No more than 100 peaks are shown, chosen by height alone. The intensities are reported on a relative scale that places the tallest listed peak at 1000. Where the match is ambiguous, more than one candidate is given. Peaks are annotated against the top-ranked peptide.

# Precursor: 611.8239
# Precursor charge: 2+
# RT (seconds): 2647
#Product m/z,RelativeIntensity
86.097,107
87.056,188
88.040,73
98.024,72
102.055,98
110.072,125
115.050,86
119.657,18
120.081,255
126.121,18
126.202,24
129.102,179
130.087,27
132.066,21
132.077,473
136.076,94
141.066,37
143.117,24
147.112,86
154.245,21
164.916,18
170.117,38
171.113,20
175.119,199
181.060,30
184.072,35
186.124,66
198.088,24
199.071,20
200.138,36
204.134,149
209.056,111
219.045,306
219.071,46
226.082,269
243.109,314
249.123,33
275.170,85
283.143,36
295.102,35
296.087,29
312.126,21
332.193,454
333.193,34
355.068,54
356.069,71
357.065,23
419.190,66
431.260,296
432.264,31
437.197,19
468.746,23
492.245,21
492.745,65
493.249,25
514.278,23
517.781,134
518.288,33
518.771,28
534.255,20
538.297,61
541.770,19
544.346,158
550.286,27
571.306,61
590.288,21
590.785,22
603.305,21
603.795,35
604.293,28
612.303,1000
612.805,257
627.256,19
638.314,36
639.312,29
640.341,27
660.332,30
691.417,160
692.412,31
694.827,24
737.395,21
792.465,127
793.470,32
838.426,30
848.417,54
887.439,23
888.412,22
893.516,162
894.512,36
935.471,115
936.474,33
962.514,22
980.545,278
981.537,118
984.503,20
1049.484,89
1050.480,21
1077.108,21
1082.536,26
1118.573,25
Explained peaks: y1 +K at 147.112; y2 +G at 204.134; y3 +A at 275.170; y4 +G at 332.193; y5 +V at 431.260; y6 +I at 544.346; y7 +F at 691.417; y8 +T at 792.465; y9 +T at 893.516; y10 +S at 980.545; b2 +NQ at 243.109; y1-18 at 129.102; y1-17 at 130.087; y2-18 at 186.124; y10-18 at 962.514; b2-17 at 226.082; b3-18 at 312.126; a1 at 87.056; precursor-17^2 at 603.305; TF internal at 249.123; immonium L/I at 86.097; immonium F at 120.081; y5+i at 432.264; y8+i at 793.470; y9+i at 894.512
Interpretation: NQSTTFIVGAGK
Posterior probability: 99%
Modified residues: none
Calculated mass: 1221.6354 Da
Intensity explained: 41%
Bonds covered: 10 of 11
Protein's organism: Drosophila melanogaster
Precursor neutral mass: 1221.633 Da

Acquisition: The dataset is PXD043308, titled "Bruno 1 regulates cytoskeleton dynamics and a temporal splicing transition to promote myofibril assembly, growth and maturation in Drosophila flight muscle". Sample from Drosophila melanogaster. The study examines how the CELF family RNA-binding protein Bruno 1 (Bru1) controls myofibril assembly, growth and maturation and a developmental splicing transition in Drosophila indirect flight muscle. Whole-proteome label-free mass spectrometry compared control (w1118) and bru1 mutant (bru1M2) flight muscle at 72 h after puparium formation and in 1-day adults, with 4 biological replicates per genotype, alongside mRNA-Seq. Conditions of this sample: material: flight muscle. Proteins were subjected to digestion with trypsin. The instrument was Q Exactive HF, and the fragmentation method was HCD.